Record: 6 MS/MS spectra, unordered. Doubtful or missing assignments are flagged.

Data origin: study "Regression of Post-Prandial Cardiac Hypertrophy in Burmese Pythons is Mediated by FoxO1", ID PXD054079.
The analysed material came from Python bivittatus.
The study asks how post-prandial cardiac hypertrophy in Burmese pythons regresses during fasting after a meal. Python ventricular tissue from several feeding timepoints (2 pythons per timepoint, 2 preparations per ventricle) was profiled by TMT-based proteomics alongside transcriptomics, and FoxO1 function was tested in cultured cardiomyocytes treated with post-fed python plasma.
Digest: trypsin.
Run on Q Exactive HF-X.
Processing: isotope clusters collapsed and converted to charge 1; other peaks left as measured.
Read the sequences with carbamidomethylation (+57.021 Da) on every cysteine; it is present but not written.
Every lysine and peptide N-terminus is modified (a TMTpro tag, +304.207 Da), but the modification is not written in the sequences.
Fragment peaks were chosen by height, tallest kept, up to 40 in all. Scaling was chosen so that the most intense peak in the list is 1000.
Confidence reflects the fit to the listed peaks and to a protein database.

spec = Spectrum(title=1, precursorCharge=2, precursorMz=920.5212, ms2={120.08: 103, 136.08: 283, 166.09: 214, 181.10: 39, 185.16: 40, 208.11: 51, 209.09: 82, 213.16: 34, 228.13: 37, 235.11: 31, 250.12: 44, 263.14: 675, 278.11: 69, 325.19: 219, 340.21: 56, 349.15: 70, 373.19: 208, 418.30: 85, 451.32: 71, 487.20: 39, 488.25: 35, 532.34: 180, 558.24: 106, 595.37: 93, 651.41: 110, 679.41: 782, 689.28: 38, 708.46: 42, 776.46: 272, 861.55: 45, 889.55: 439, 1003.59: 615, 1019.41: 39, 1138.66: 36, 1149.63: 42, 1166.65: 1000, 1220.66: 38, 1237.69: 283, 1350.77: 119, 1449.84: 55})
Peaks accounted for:
- 166.09: y(1) +F
- 263.14: y(2) +P
- 418.30: b(1) +L
- 532.34: b(2) +N
- 679.41: b(3) +F
- 776.46: b(4) +P
- 889.55: b(5) +I
- 1003.59: b(6) +N
- 1166.65: b(7) +Y
- 1237.69: b(8) +A
- 1350.77: b(9) +L
- 1449.84: b(10) +V
- 373.19: y(3)-H2O
- 1149.63: b(7)-NH3
- 1220.66: b(8)-NH3
- 651.41: a(3)
- 861.55: a(5)
- 1138.66: a(7)
- 185.16: int. LV-CO
- 213.16: int. LV
- 228.13: int. IN
- 235.11: int. YA
- 250.12: int. NY-CO
- 278.11: int. NY
- 325.19: int. PIN
- 349.15: int. NYA
- 488.25: int. PINY
- 120.08: F immonium
- 136.08: Y immonium
Candidate: LNFPINYALVQPF
Conf.: confident, 99%
Other contenders: nothing close
Cleavage: one end was not made by the enzyme

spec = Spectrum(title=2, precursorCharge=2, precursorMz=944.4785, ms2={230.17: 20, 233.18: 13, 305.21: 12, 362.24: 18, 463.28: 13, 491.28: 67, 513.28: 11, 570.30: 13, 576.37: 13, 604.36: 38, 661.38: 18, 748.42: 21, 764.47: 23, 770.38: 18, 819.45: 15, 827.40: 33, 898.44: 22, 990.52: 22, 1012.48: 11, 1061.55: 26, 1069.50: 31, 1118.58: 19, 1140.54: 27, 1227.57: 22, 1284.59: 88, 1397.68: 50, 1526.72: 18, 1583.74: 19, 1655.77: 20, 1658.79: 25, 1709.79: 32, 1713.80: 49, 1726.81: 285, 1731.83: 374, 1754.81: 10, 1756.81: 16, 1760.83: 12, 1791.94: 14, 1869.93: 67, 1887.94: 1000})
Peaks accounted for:
- 513.28: y(5)
- 570.30: y(6) +G
- 770.38: y(8) +P[Oxidation]S
- 827.40: y(9) +G
- 898.44: y(10) +A
- 1012.48: y(11) +N
- 1069.50: y(12) +G
- 1140.54: y(13) +A
- 1227.57: y(14) +S
- 1284.59: y(15) +G
- 1397.68: y(16) +I
- 1526.72: y(17) +E
- 362.24: b(1) +G
- 491.28: b(2) +E
- 604.36: b(3) +I
- 661.38: b(4) +G
- 748.42: b(5) +S
- 819.45: b(6) +A
- 990.52: b(8) +GN
- 1061.55: b(9) +A
- 1118.58: b(10) +G
- 463.28: a(2)
- 576.37: a(3)
- 1887.94: prec
- 305.21: tag ion
Candidate: GEIGSAGNAGP[Oxidation]SGPSGPR
Conf.: likely, 75%
Other contenders: none of these - unlikely, 25%

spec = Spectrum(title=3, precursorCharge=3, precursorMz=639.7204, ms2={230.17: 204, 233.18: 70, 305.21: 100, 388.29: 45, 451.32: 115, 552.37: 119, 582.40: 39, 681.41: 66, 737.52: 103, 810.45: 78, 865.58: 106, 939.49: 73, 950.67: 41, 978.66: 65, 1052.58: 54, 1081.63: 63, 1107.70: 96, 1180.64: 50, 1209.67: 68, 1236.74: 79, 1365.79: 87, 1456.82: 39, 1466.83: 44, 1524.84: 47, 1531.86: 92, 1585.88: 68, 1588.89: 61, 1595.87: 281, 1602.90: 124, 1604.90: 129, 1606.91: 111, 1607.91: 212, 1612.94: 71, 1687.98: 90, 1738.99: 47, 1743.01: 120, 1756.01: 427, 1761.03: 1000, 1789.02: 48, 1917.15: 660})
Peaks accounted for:
- 451.32: y(1) +K
- 681.41: y(3) +TE
- 810.45: y(4) +E
- 939.49: y(5) +E
- 1052.58: y(6) +L
- 865.58: b(2) +QK
- 978.66: b(3) +L
- 1107.70: b(4) +E
- 1236.74: b(5) +E
- 1466.83: b(7) +TE
- 950.67: a(3)
- 1917.15: prec
- 305.21: tag ion
Candidate: QKLEETEK
Conf.: probable, 95%
Other contenders: nothing close
Cleavage: one end was not made by the enzyme

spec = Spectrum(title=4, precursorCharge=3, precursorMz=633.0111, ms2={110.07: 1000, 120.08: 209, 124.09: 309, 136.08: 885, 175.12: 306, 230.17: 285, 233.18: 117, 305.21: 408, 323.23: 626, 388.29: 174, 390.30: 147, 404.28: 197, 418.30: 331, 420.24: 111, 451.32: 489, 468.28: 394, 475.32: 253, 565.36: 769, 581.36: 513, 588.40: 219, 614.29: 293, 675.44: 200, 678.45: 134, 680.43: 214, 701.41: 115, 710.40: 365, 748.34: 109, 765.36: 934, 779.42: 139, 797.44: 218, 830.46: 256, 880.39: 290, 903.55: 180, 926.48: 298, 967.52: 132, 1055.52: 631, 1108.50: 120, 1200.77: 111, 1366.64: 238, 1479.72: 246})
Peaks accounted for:
- 451.32: y(1) +K
- 565.36: y(2) +N
- 678.45: y(3) +I
- 468.28: b(1) +Y
- 581.36: b(2) +L
- 710.40: b(3) +E
- 797.44: b(4) +S
- 926.48: b(5) +E
- 1055.52: b(6) +E
- 779.42: b(4)-H2O
- 136.08: Y immonium
- 305.21: tag ion
Candidate: YLESEEYINK at M+1
Conf.: confident, 99%
Other contenders: nothing close

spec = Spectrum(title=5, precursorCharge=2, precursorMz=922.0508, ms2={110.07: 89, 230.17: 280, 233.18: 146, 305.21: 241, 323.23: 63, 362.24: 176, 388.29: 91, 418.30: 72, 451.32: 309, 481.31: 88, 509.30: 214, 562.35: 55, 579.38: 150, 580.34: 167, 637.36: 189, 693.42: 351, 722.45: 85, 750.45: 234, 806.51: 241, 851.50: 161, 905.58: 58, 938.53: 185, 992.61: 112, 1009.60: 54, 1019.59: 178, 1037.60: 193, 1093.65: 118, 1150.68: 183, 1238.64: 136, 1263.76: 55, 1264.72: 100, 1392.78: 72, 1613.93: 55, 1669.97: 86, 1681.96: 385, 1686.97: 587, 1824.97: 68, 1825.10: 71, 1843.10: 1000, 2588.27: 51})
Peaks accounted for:
- 451.32: y(1) +K
- 579.38: y(2) +Q
- 693.42: y(3) +N
- 806.51: y(4) +I
- 905.58: y(5) +V
- 992.61: y(6) +S
- 1093.65: y(7) +T
- 1263.76: y(9) +GL
- 362.24: b(1) +G
- 509.30: b(2) +F
- 580.34: b(3) +A
- 637.36: b(4) +G
- 750.45: b(5) +L
- 851.50: b(6) +T
- 938.53: b(7) +S
- 1037.60: b(8) +V
- 1150.68: b(9) +I
- 1264.72: b(10) +N
- 1392.78: b(11) +Q
- 562.35: y(2)-NH3
- 1019.59: b(8)-H2O
- 481.31: a(2)
- 722.45: a(5)
- 1009.60: a(8)
- 1843.10: prec
- 305.21: tag ion
Candidate: GFAGLTSVINQK
Conf.: confident, 99%
Other contenders: nothing close
Cleavage: one end was not made by the enzyme

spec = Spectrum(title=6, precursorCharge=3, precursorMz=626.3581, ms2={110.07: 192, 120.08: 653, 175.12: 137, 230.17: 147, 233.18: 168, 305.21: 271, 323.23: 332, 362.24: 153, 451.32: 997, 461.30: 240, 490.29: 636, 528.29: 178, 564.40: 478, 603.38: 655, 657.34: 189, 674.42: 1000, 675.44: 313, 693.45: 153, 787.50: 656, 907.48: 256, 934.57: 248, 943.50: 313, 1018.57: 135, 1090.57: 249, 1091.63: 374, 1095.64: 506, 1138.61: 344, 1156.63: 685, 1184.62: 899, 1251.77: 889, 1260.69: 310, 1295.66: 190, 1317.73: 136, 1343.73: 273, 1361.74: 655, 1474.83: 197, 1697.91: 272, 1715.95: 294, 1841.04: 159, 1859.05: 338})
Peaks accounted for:
- 451.32: y(1) +K
- 564.40: y(2) +L
- 693.45: y(3) +E
- 943.50: y(5) +PE[Cation:Al]
- 1090.57: y(6) +F
- 362.24: b(1) +G
- 490.29: b(2) +Q
- 603.38: b(3) +L
- 674.42: b(4) +A
- 787.50: b(5) +L
- 934.57: b(6) +F
- 1184.62: b(8) +PE[Cation:Al]
- 675.44: y(3)-H2O
- 1295.66: b(9)-H2O
- 1156.63: a(8)
- 120.08: F immonium
- 305.21: tag ion
Candidate: GQLALFPEELK, carrying an aluminium ion in place of three protons (+23.958 Da) at an undetermined site
Conf.: probable, 90%
Other contenders: nothing close